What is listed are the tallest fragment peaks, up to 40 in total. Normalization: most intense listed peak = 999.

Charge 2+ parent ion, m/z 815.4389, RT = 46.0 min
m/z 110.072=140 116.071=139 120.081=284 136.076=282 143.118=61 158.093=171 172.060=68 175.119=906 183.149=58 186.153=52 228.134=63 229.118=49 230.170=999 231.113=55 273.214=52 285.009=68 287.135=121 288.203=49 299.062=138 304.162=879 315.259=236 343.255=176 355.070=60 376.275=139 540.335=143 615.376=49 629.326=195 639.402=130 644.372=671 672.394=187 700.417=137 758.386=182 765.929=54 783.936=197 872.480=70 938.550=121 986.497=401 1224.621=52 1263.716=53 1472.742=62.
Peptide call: [+229.1629]-ADNK[+100.0160]LDINLER [tentative]
Neutral mass: 1628.863 Da
Ion assignments:
158.09,y1-NH3
175.12,y1
228.13,int IN
229.12,int LD
230.17,whole tag
273.21,a1
287.14,y2-NH3
304.16,y2
644.37,y5
758.39,b4
872.48,y7
986.50,b6

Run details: The specimen is from Mus musculus. Sample details: strain: C57BL/6 background; material: tibialis anterior muscle; health: mixed: healthy and Duchenne muscular dystrophy models; multiplexed genotypes: wild type, mdx, mdx52 (3 mice each); fraction: IEF fraction 08. The proteins were cleaved with trypsin. Tandem mass spectra were obtained on Q Exactive by means of HCD fragmentation.